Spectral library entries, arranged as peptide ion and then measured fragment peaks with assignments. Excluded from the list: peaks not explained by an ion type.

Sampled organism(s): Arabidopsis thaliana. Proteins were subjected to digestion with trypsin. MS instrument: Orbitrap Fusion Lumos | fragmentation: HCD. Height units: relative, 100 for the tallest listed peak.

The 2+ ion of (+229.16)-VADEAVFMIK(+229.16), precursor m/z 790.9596
ion at 120.081, 25 [immonium F]
ion at 230.170, 100 [cleaved tag]
ion at 301.244, 15 [a1]
ion at 329.239, 25 [b1]
ion at 376.276, 100 [y1]
ion at 400.276, 41 [b2]
ion at 489.359, 14 [y2]
ion at 515.304, 47 [b3]
ion at 620.400, 27 [y3]
ion at 644.346, 14 [b4]
ion at 715.381, 20 [b5]
ion at 767.471, 32 [y4]
ion at 814.453, 37 [b6]
ion at 866.535, 16 [y5]
ion at 961.520, 39 [b7]
ion at 1066.616, 22 [y7]
ion at 1092.562, 21 [b8]
ion at 1252.680, 22 [y9]
Estimated probability: 0.99